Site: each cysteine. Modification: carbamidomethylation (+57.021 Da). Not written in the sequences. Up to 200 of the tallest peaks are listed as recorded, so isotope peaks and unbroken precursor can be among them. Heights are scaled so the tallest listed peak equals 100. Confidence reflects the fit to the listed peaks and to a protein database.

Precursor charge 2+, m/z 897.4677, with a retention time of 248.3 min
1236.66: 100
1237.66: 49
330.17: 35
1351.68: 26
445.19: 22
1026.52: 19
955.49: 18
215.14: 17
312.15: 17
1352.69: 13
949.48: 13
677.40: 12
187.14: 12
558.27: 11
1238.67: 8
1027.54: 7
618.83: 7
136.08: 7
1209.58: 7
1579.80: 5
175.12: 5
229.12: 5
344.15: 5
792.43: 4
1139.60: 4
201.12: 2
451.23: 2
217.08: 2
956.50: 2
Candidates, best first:
1) ITDLDPLAYDLLFER 99%
Chemical formula: C83H128N18O26
Monoisotopic mass: 1792.9247 Da
Precursor mass error: -2.2 ppm
Bond coverage: 11 of 14
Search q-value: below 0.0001
Organism: Pseudomonas putida
Precursor neutral mass: 1792.921 Da
Fragment assignments: y1 at 175.12; y3 at 451.23; y5 at 677.40; y6 at 792.43; y7 at 955.49; y8 at 1026.52; y9 at 1139.60; y10 at 1236.66; y10^2+ at 618.83; y11 at 1351.68; y13 at 1579.80; b2 at 215.14; b3 at 330.17; b5 at 558.27; b3-H2O at 312.15; a2 at 187.14; int. DL-CO at 201.12; int. TD at 217.08; int. DL at 229.12; int. DLD at 344.15; int. TDLD at 445.19; immonium Y at 136.08; y10 iso1 at 1237.66; y10 iso2 at 1238.67; y11 iso1 at 1352.69

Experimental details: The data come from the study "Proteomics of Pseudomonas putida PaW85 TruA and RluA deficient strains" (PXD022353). Organism(s): Pseudomonas putida KT2440. Sample conditions: strain: PaW85 (KT2440 isogenic); material: whole cells; genotype: rluA deletion; medium: M9 glucose + casamino acids; time: mid-log phase. The protease used was trypsin. Which instrument? LTQ Orbitrap XL.